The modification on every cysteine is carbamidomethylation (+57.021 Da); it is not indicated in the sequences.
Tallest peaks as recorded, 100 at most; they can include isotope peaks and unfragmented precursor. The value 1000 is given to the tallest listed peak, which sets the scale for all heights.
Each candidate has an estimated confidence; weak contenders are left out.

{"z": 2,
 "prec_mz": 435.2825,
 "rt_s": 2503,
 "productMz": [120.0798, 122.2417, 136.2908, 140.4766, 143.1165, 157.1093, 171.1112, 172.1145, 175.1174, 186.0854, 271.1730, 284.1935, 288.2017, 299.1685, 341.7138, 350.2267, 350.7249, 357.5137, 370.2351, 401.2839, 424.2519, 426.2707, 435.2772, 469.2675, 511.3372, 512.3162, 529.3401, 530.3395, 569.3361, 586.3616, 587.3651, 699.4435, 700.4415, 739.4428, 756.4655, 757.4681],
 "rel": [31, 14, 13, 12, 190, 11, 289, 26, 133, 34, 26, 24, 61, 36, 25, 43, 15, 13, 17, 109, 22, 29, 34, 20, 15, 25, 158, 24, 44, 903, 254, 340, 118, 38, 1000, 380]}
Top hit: LGLGQLLR
Match confidence: 0.99
Mods: none
Elemental formula: C39H72N12O10
Error: +1.2 ppm
Share of listed intensity explained: 97%
Precursor neutral mass: 868.550 Da
Order not shown by the fragments: none
Interpreted peaks: 175.12: y1, 288.20: y2, 401.28: y3, 529.34: y4, 586.36: y5, 699.44: y6, 350.23: y6^2, 756.47: y7, 171.11: b2, 284.19: b3, 469.27: b5, 271.17: y2-17, 512.32: y4-17, 569.34: y5-17, 341.71: y6-17^2, 739.44: y7-17, 143.12: a2, 426.27: parent-18^2, 435.28: parent^2, 186.09: GQ internal, 299.17: LGQ internal, 172.11: b2+i, 350.72: y6^2+i, 530.34: y4+i, 587.37: y5+i, 700.44: y6+i, 757.47: y7+i

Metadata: Protein digestion was performed with trypsin. Tandem mass spectra were obtained on Orbitrap Exploris 480 by means of HCD fragmentation.